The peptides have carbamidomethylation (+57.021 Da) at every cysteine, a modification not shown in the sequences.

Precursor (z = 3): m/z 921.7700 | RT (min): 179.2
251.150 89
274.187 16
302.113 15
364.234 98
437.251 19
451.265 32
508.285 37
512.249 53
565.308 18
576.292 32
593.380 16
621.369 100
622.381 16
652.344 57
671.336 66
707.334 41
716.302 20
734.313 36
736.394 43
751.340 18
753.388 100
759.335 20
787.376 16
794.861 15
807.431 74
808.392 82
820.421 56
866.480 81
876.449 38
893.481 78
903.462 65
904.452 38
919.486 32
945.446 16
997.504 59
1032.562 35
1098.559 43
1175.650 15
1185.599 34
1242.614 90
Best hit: QGVGSSSMPLWDFQGSTMLTSQYVR at M+1
Certainty: strong, 90%
Other candidates: none found
Mods: none
Elemental formula: C120H184N32O39S2
Bond coverage: 11 of 24
Source protein: Vesicular integral-membrane protein VIP36 (LMAN2, Q12907)
Residues: 65-89
Neutral mass: 2762.288 Da (M+1 peak)
Residues the ladder does not order: Q1-M8, P9-Q14, V24-R25
Explained peaks: 753.388 is y6; 1242.614 is y11; 866.480 is y7; 997.504 is y8; 652.344 is y5; 512.249 is internal PLWD; 1098.559 is y9; 734.313 is b8; 1185.599 is y10; 716.302 is b8-H2O; 437.251 is y3; 565.308 is y4; 274.187 is y2; 787.376 is internal PLWDFQ

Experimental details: Sample from Homo sapiens. Recorded for this sample: material: cultured cells; medium: RPMI 1640 with 10% fetal calf serum. Fragmented by HCD.